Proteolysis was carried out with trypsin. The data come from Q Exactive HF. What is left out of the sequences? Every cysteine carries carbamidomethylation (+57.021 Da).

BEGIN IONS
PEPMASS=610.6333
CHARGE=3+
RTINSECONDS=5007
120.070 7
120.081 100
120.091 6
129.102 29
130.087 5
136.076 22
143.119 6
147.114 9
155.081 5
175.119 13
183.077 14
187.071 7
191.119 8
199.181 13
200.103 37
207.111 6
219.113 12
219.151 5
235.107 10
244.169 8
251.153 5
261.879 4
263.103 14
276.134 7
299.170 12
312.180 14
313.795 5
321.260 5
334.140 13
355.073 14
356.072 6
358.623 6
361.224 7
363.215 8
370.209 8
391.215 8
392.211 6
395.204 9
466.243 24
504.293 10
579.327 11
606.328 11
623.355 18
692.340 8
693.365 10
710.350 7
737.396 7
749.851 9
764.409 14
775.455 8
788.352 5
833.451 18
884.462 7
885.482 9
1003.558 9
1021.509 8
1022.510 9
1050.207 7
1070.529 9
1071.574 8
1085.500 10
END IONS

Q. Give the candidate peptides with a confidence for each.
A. AQVFDALSSM[Oxidation]ANIAGYR
Conf.: 99%

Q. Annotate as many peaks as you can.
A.
y(1) 175.119
y(3) 395.204
y(4) 466.243
y(5) 579.327
y(6) 693.365
y(7) 764.409
y(10) 1085.500
b(2) 200.103
b(3) 299.170
y(10)-CH4SO 1021.509
b(2)-NH3 183.077
int(FDA) 334.140
int(ANIA) 370.209
immonium F 120.081
immonium Y 136.076
y(10)-CH4SO iso1 1022.510

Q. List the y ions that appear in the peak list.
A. y1, y3, y4, y5, y6, y7 and y10.

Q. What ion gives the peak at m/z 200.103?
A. For m/z 200.103, the assignment is b(2): the first 2 residues (AQ), charge 1+.